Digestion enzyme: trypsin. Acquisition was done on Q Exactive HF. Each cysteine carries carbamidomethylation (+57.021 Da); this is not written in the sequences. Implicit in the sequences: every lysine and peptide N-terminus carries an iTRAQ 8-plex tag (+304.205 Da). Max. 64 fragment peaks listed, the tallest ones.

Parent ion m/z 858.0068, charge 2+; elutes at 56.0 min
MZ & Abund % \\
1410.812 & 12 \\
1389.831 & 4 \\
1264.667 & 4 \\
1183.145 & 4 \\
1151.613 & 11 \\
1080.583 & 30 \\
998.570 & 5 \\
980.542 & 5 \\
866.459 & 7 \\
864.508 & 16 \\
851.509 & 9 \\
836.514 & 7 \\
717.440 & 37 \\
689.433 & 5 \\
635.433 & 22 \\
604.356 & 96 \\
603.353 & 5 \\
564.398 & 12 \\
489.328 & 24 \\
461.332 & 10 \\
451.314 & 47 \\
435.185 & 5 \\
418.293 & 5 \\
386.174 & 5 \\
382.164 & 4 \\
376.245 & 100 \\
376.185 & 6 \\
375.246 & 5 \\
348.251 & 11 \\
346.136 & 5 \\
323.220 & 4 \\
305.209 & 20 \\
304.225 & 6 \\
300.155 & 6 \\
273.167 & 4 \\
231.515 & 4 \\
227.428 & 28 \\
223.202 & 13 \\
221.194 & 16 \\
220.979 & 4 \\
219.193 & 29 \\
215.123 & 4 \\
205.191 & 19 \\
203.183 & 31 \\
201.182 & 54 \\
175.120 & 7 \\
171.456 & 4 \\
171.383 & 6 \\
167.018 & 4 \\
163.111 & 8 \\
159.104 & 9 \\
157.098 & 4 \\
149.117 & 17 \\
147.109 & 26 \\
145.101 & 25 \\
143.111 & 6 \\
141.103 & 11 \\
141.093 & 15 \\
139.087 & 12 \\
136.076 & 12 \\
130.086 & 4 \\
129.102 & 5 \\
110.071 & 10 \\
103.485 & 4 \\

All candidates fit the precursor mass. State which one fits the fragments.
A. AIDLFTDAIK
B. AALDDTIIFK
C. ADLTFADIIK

A: AIDLFTDAIK. Matching the b and y ions to the spectrum gives 12 for A, 2 for B and 5 for C.

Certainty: 0.99
Peak labels: 300.16: int DAI | 305.21: cleaved tag | 348.25: a1 | 376.19: int DLF | 376.25: b1 | 435.19: int FTDA | 451.31: y1 | 461.33: a2 | 489.33: b2 | 564.40: y2 | 604.36: b3 | 635.43: y3 | 717.44: b4 | 836.51: a5 | 851.51: y5 | 864.51: b5 | 998.57: y6 | 1080.58: b7 | 1151.61: b8